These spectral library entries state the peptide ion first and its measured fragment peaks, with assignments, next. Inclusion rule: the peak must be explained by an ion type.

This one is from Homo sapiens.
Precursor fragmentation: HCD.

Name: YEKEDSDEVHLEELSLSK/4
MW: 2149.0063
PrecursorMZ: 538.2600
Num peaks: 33
110.071 27 imm H
129.102 44 y1-H2O
130.086 9 y1-NH3
136.075 100 imm Y
147.113 16 y1
173.128 8 int LS-CO
201.123 17 int LS
216.134 9 y2-H2O
234.144 38 y2
237.134 7 int VH
265.118 20 a2
293.113 4 b2
347.229 7 y3
434.260 25 y4
528.289 19 y9++
547.345 8 y5
550.250 4 b4
577.822 12 y10++
616.756 4 b10++
619.972 11 y16+++
633.342 8 y11-H2O++
676.388 9 y6
699.857 14 y12++
737.821 3 b12++
743.373 13 y13++
802.340 12 b13++
802.836 13 b13++ iso1
805.425 22 y7
856.408 9 y15-H2O++
856.899 3 y15-NH3++
865.407 10 y15++
918.510 16 y8
1055.579 7 y9
How sure: 0.99

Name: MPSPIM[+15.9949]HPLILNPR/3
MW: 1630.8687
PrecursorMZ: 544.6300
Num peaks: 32
110.072 13 imm H
157.098 19 int PS-CO
167.082 4 int PS-H2O
175.120 13 y1
183.150 26 int PI-CO
185.093 17 int PS
211.144 20 int PI
229.101 4 b2
255.146 12 y2-NH3
272.173 7 y2
316.134 6 b3
358.179 11 int PIM[+15.9949]
369.185 3 y3-NH3
386.212 9 y3
411.764 17 y7++
495.242 6 int PIM[+15.9949]H
499.300 26 y4
553.813 15 y9++
612.383 46 y5
626.880 34 y11-CH4SO++
658.882 40 y11++
670.395 18 y12-CH4SO++
679.326 12 int PSPIM[+15.9949]H
702.397 22 y12++
718.927 5 y13-CH4SO++
725.467 21 y6
746.370 4 b7-CH4SO
750.920 12 y13++
822.522 100 y7
959.576 29 y8
1042.616 6 y9-CH4SO
1106.629 5 y9
How sure: 0.99

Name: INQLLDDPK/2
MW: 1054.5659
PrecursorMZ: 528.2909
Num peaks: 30
129.102 14 y1-H2O
130.086 4 y1-NH3
147.113 9 y1
200.140 3 a2
211.108 8 b2-NH3
214.155 3 int QL-CO
226.155 13 y2-H2O
228.134 16 b2
242.150 3 int QL
243.109 12 int NQ
244.166 100 y2
339.166 10 b3-NH3
344.145 3 int LDD
356.193 25 b3
359.193 6 y3
405.723 1 y7-H2O++
441.279 1 a4
452.249 7 b4-NH3
457.228 4 int LLDD
469.281 6 b4
474.220 13 y4
569.295 1 y5-H2O
587.303 30 y5
700.388 30 y6
810.434 6 y7-H2O
811.423 9 y7-NH3
812.407 2 b7
828.444 19 y7
925.458 6 y8-NH3
942.488 22 y8
How sure: 0.99

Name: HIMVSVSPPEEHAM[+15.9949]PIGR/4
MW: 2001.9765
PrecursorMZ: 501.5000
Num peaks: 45
110.072 47 imm H
157.098 36 int SP-CO
167.082 8 int SP-H2O
175.120 16 y1
185.093 11 int SP
187.108 8 int VS
199.108 11 int PE-CO
223.156 40 a2
227.103 14 int PE
232.141 14 y2
251.151 68 b2
356.145 17 int PEE
364.181 48 b3-H2O
367.211 10 y7-CH4SO++
377.701 10 b7++
382.191 24 b3
384.855 11 y10+++
399.210 13 y7++
417.206 27 y11+++
442.279 83 y4
453.199 11 int PPEE
481.261 37 b4
525.316 42 y5-CH4SO
528.256 12 y9++
544.779 87 y10-CH4SO++
550.283 80 b5-H2O
564.245 13 int PEEHA
568.293 48 b5
576.779 86 y10++
589.315 14 y5
590.259 11 int PPEEH
593.307 100 y11-CH4SO++
596.355 45 y6-CH4SO
625.304 62 y11++
649.354 27 b6-H2O
660.355 24 y6
667.363 24 b6
668.820 13 y12++
733.409 30 y7-CH4SO
797.413 12 y7
862.454 14 y8-CH4SO
926.454 9 y8
991.502 11 y9-CH4SO
1088.553 20 y10-CH4SO
1152.549 11 y10
How sure: 0.90